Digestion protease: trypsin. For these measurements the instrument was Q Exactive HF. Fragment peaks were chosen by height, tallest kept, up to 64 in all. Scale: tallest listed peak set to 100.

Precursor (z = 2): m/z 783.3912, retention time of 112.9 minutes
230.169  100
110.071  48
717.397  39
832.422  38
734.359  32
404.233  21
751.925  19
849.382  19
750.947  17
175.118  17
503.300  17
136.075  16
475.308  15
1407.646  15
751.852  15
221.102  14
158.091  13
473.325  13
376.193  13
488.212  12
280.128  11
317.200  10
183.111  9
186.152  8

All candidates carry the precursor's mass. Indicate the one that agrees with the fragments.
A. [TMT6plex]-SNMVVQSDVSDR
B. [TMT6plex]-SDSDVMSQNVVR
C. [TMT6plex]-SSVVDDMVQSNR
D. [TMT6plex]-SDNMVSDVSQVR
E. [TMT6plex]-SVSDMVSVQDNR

C
Counting the matched b and y ions gives 2 for A, 2 for B, 9 for C, 2 for D and 3 for E.

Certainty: almost certain, 99%
Annotated peaks:
| m/z | ion |
|---|---|
| 158.091 | y1-NH3 |
| 175.118 | y1 |
| 230.169 | whole tag |
| 317.200 | b1 |
| 376.193 | y3 |
| 404.233 | b2 |
| 475.308 | a3 |
| 503.300 | b3 |
| 717.397 | b5 |
| 734.359 | y6 |
| 832.422 | b6 |
| 849.382 | y7 |